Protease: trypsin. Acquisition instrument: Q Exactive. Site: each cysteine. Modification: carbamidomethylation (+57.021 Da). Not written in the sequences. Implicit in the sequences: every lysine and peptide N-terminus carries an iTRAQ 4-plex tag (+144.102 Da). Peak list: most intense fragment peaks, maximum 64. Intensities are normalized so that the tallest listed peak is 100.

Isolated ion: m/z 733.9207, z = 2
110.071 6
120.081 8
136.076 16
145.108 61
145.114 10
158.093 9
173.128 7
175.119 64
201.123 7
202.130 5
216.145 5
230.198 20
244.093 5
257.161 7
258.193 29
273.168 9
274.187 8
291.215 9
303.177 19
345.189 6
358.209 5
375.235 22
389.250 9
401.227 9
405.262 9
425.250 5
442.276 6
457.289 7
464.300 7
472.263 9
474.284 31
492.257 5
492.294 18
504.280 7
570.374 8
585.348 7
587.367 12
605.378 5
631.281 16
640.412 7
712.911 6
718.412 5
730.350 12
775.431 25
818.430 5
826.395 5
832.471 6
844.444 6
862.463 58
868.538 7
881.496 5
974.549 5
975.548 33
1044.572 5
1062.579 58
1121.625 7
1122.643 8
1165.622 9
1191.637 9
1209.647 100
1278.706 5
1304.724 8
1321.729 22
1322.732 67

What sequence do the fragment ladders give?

Precursor m/z 733.9207, charge 2+, neutral mass 1465.827 Da.

Reading the y ions from the C-terminus, with water plus a proton (19.018) as the start:
y1 175.119: +156.101 = R
y2 274.187: +99.068 = V
y3 375.235: +101.048 = T
y4 504.280: +129.045 = E
y6 718.412: +214.132 = maybe L/I + T; order not shown
y7 775.431: +57.019 = G
y8 862.463: +87.032 = S
y9 975.548: +113.085 = L/I
y10 1062.579: +87.031 = S
y11 1209.647: +147.068 = F
MH+ - last y ion: 257.19 = L/I with the terminal +144.10

From the N-terminus, the b series, with one proton (1.007) as its origin:
b1 258.193: +257.186 = L/I with the terminal +144.10
b2 405.262: +147.069 = F
b3 492.294: +87.032 = S
b4 605.378: +113.084 = L/I

The steps fix LFSLSG[214.132 Da]ETVR, where a mass stands for residues that they leave open. I and L are not distinguished.

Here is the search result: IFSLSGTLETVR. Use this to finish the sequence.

TL weighs 214.132, for the gap of 214.132.
The peptide's calculated mass is 1465.826 Da.

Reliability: 0.99
Ions assigned: 120.081 imm F | 145.108 intact tag | 158.093 y1-NH3 | 173.128 internal SL-CO | 175.119 y1 | 201.123 internal SL | 230.198 a1 | 257.161 y2-NH3 | 258.193 b1 | 274.187 y2 | 358.209 y3-NH3 | 375.235 y3 | 405.262 b2 | 464.300 a3 | 474.284 b3-H2O | 492.294 b3 | 504.280 y4 | 587.367 b4-H2O | 605.378 b4 | 718.412 y6 | 775.431 y7 | 832.471 b7-H2O | 862.463 y8 | 975.548 y9 | 1044.572 y10-H2O | 1062.579 y10 | 1191.637 y11-H2O | 1209.647 y11